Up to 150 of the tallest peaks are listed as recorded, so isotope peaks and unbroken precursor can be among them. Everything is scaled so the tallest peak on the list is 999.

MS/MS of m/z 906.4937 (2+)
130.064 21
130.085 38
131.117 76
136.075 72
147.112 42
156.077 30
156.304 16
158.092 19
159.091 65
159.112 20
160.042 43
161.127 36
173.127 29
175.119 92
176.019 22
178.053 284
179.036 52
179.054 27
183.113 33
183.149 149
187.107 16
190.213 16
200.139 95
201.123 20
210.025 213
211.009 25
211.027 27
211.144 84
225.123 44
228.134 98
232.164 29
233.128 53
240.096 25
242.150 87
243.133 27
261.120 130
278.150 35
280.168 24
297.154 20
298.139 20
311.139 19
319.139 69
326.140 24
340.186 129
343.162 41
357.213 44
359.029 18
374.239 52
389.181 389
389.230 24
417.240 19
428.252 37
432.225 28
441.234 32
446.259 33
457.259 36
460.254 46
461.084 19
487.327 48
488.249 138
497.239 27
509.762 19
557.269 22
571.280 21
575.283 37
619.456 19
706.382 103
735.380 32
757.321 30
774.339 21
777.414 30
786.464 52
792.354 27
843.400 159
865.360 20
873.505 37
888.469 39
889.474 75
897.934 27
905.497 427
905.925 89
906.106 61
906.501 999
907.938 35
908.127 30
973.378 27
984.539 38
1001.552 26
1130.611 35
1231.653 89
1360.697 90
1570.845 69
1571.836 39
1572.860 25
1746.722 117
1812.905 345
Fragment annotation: 1360.697: y12; 1231.653: y11; 242.150: b2; 1570.845: y14; 374.239: y3; 786.464: y7; 487.327: y4; 357.213: y3-17; 225.123: b2-17; 147.112: y1; 1571.836: y14 13C; 130.085: y1-17; 984.539: y9-17; 428.252: y8-18^2; 873.505: y8; 1130.611: y10; 777.414: y14-17^2; 1001.552: y9
Match: IQPLETEQSGLELNLK
Chance of being right: 99%
Protein match: Cytoplasmic dynein 2 heavy chain 1 (Dync2h1, Q45VK7)
Residues: 3105-3120
Organism: Mus musculus
Precursor neutral mass: 1810.973 Da
Residues the ladder does not order: I1-Q2, P3-L4, G10-E12, N14-L15

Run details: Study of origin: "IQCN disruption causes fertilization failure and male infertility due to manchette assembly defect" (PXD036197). Derived from Mus musculus. Experimental condition: strain: C57BL/6J; material: testis; time: 8 weeks of age; extract: calmodulin immunoprecipitation eluate. Enzyme: trypsin. The peptides were measured on Q Exactive HF. Where isotope peaks gave a fragment's charge, it was converted to its singly charged m/z.